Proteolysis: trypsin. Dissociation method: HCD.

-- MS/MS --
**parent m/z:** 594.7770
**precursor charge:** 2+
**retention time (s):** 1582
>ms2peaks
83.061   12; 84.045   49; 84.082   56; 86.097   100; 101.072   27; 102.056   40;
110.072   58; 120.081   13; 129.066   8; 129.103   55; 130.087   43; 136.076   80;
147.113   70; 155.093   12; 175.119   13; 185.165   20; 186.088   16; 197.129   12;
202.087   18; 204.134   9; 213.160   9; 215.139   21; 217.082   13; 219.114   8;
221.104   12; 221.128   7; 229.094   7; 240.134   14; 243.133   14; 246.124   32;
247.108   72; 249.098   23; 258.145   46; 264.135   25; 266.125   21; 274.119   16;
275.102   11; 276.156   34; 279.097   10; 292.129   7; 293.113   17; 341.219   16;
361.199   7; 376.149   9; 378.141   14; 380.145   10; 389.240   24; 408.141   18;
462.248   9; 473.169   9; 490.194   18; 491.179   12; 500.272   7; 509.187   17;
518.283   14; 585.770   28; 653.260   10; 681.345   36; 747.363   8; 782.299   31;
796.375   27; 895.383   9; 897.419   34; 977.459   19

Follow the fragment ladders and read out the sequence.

In neutral form, the 2+ precursor at m/z 594.7770 has a mass of 1187.539 Da.

From a start of water plus a proton (19.018), the y ions read from the C-terminal end:
y1 147.113: +128.095 = K
y2 276.156: +129.043 = E
y3 389.240: +113.084 = L/I
y4 518.283: +129.043 = E
y5 681.345: +163.062 = Y
y6 796.375: +115.030 = D
y7 897.419: +101.044 = T
Last y ion to whole peptide (MH+): 291.13 = tentatively Q + Y, order unknown

Partial sequence: <291.13>TDYELEK. L = Leu or Ile.

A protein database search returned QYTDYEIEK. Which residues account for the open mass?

- QY: calculated 291.122, observed 291.13
Peptide mass: 1187.535 Da (calculated).

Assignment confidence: confident
Peaks accounted for: {"84.045": "immonium E-H2O", "84.082": "immonium K-NH3", "86.097": "immonium L/I", "101.072": "a1", "102.056": "immonium E", "129.103": "y1-H2O", "130.087": "y1-NH3", "136.076": "immonium Y", "147.113": "y1", "215.139": "int. EI-CO", "217.082": "int. TD", "243.133": "int. EI", "258.145": "y2-H2O", "264.135": "a2", "274.119": "b2-H2O", "275.102": "b2-NH3", "276.156": "y2", "279.097": "int. DY", "292.129": "b2", "293.113": "int. YE", "376.149": "b3-NH3", "380.145": "int. YTD", "389.240": "y3", "408.141": "int. DYE", "490.194": "b4-H2O", "491.179": "b4-NH3", "500.272": "y4-H2O", "509.187": "int. TDYE", "518.283": "y4", "585.770": "p-H2O^2", "653.260": "b5-H2O", "681.345": "y5", "782.299": "b6-H2O", "796.375": "y6", "895.383": "b7-H2O", "897.419": "y7"}